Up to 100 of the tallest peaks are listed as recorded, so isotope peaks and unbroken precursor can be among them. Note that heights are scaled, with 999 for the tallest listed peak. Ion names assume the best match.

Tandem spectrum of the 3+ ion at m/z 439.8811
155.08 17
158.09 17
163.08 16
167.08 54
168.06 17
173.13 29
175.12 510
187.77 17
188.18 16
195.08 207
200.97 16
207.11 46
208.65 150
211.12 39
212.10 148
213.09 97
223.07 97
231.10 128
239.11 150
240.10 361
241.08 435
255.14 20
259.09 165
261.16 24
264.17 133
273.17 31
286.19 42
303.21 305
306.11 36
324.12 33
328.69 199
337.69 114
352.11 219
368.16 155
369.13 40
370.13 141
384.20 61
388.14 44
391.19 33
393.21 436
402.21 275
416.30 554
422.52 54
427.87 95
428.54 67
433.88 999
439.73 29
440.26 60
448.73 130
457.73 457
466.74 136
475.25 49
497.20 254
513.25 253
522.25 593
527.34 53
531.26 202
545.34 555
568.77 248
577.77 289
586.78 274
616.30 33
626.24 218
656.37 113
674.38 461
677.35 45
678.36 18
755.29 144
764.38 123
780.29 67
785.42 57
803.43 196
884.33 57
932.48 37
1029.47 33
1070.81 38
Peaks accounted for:
- 175.12: y1 +R
- 303.21: y2 +K
- 416.30: y3 +L
- 208.65: y3^2+
- 545.34: y4 +E
- 273.17: y4^2+
- 674.38: y5 +E
- 337.69: y5^2+
- 803.43: y6 +E
- 402.21: y6^2+
- 932.48: y7 +E
- 466.74: y7^2+
- 531.26: y8^2+ +E
- 158.09: y1-17
- 286.19: y2-17
- 527.34: y4-18
- 264.17: y4-18^2+
- 656.37: y5-18
- 328.69: y5-18^2+
- 785.42: y6-18
- 393.21: y6-18^2+
- 457.73: y7-18^2+
- 522.25: y8-18^2+
- 586.78: y9-17^2+
- 239.11: b2-18
- 240.10: b2-17
- 368.16: b3-18
- 497.20: b4-18
- 626.24: b5-18
- 755.29: b6-18
- 884.33: b7-18
- 433.88: prec-18^3+
- 231.10: internal-EE-28
- 241.08: internal-EE-18
- 259.09: internal-EE
- 370.13: internal-EEE-18
- 388.14: internal-EEE
Interpretation: QQEEEEELKR
How sure: very high
Observed mass: 1316.621 Da

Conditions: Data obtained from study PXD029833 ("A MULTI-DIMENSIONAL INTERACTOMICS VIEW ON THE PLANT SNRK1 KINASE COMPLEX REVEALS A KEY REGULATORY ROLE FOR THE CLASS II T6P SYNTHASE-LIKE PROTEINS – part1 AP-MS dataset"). Sample origin: Arabidopsis thaliana. The protease used was trypsin.